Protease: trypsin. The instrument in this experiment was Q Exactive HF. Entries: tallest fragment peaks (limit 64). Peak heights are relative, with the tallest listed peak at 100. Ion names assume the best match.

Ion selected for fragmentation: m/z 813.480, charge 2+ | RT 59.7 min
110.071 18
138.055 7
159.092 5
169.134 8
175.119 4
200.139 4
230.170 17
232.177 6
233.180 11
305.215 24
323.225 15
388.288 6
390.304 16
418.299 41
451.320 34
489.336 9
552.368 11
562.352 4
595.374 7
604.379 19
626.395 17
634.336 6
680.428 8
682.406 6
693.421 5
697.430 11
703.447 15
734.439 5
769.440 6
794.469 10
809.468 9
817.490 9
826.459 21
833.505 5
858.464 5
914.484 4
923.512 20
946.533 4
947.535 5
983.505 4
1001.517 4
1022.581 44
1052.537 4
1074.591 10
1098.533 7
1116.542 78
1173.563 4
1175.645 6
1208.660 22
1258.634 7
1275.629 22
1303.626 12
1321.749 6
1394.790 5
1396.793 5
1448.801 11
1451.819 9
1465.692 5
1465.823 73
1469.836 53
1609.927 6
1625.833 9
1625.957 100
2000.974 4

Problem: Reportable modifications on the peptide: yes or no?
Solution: Yes: a TMTpro tag on the N-terminus and a TMTpro tag on K8.

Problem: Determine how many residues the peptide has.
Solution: Its length is 8 residues.

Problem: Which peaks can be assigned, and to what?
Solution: 451.320 y1+, 552.368 y2+, 680.428 y3+, 809.468 y4+, 923.512 y5+, 1022.581 y6+, 1208.660 y7+, 418.299 b1+, 604.379 b2+, 703.447 b3+, 817.490 b4+, 946.533 b5+, 1074.591 b6+, 1175.645 b7+, 390.304 a1+, 1625.957 parent+, 159.092 imm(W), 305.215 whole tag, 947.535 b5+ M+1

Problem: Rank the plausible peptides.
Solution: [TMTpro]-IWVNEQTK[TMTpro] (prob. 99%)